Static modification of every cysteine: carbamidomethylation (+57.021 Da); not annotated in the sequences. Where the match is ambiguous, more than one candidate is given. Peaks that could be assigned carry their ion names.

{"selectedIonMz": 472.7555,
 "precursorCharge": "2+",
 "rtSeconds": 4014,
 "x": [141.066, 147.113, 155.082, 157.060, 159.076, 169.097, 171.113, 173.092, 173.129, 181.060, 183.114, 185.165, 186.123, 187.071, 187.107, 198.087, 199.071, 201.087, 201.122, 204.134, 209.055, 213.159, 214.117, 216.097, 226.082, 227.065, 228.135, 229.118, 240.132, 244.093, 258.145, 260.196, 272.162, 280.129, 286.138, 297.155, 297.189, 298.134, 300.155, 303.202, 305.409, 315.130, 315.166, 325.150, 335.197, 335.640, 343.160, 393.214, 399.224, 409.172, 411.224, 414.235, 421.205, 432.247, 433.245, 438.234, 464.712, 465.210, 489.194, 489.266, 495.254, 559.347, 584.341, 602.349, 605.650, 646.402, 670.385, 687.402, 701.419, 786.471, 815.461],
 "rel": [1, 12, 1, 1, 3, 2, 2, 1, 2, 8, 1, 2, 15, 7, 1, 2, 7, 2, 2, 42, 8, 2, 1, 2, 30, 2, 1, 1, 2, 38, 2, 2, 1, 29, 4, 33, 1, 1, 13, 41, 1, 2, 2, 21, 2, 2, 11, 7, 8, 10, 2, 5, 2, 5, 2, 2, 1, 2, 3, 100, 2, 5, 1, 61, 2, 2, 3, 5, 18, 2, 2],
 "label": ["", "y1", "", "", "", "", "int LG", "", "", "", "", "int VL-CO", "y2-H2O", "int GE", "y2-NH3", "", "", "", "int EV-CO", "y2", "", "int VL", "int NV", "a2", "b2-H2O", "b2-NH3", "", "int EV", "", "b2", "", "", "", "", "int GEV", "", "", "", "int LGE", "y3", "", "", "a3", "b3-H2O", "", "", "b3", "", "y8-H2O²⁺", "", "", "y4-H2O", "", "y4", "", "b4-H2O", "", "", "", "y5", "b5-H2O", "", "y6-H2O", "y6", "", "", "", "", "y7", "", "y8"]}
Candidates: {"ENVLGEVGK": 0.99}
Elemental formula: C40H69N11O15 | Theoretical neutral mass: 943.4975 Da | Matched intensity: 73% | Bonds covered: 8 of 8 | Observed mass: 943.496 Da
Another precursor seems to contribute: GTVQADILK (2+, m/z 472.77): b2 159.076, b3 258.145, y2 260.196, y5 559.347, y6 687.402, y7 786.471

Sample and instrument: The sample: organism: Bdellovibrio bacteriovorus; material: cells; extract: whole cell extract; method: Q Exactive, HCD, 120 min gradient. Protease: trypsin. Fragmentation type: HCD.